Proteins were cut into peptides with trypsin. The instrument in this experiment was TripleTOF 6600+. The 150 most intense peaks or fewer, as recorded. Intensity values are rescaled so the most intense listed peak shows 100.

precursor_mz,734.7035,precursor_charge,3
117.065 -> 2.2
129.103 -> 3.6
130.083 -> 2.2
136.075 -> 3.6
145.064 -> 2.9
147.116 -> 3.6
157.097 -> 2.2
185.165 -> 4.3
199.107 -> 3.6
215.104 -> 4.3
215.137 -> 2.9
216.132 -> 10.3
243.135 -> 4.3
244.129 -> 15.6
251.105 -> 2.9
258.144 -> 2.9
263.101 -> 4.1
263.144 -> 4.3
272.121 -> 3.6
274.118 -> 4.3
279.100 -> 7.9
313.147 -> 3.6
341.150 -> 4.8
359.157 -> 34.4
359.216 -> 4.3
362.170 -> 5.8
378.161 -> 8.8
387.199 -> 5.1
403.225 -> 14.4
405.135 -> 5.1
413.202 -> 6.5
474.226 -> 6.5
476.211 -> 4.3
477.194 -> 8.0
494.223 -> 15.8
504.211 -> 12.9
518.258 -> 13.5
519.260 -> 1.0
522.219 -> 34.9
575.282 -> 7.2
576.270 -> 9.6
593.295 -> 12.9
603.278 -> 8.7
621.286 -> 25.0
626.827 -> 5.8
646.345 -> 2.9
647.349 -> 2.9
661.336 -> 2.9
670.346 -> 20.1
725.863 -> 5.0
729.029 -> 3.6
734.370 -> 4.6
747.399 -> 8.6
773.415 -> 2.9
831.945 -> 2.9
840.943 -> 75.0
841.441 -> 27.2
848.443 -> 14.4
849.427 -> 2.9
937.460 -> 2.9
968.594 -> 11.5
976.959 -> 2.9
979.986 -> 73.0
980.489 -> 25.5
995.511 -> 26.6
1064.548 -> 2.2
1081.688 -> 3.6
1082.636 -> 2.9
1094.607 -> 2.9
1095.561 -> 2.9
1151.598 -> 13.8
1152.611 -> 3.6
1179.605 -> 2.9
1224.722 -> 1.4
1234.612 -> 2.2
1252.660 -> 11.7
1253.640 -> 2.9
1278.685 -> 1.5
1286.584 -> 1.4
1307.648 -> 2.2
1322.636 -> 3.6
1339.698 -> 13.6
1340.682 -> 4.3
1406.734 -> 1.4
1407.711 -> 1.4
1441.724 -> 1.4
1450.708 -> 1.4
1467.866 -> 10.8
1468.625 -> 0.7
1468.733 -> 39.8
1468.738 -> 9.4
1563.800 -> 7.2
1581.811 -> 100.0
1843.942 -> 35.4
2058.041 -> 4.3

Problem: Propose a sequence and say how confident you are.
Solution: SGVDYVIESTGVFTTKDGAQK
Reliability: 0.99

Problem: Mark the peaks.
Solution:
| m/z | ion |
|---|---|
| 1581.81 | y15 |
| 840.94 | y16++ |
| 979.99 | y18++ |
| 1468.73 | y14 |
| 1843.94 | y17 |
| 522.22 | b5 |
| 359.16 | b4 |
| 841.44 | y16++ 13C |
| 995.51 | y9 |
| 980.49 | y18++ 13C |
| 621.29 | b6 |
| 670.35 | y13++ |
| 494.22 | a5 |
| 244.13 | b3 |
| 848.44 | y8 |
| 403.23 | y4 |
| 1151.60 | y11 |
| 1339.70 | y13 |
| 518.26 | y5 |
| 504.21 | b5-H2O |
| 593.30 | a6 |
| 1252.66 | y12 |
| 216.13 | a3 |
| 603.28 | b6-H2O |
| 747.40 | y7 |
| 1563.80 | y15-H2O |
| 626.83 | y12++ |
| 725.86 | y14-H2O++ |
| 341.15 | b4-H2O |
| 215.10 | VD internal |
| 243.14 | IE internal |
| 2058.04 | y19 |
| 129.10 | y1-H2O |
| 136.08 | imm(Y) |
| 147.12 | y1 |
| 729.03 | parent-NH3+++ |
| 1152.61 | y11 13C |
| 1322.64 | y13-NH3 |
| 646.35 | y6 |
| 661.34 | y13-H2O++ |
| 215.14 | IE-CO internal |
| 258.14 | y2-NH3 |
| 831.95 | y16-H2O++ |
| 117.07 | a2 |
| 157.10 | GV internal |
| 1450.71 | y14-H2O |
| 519.26 | y5 13C |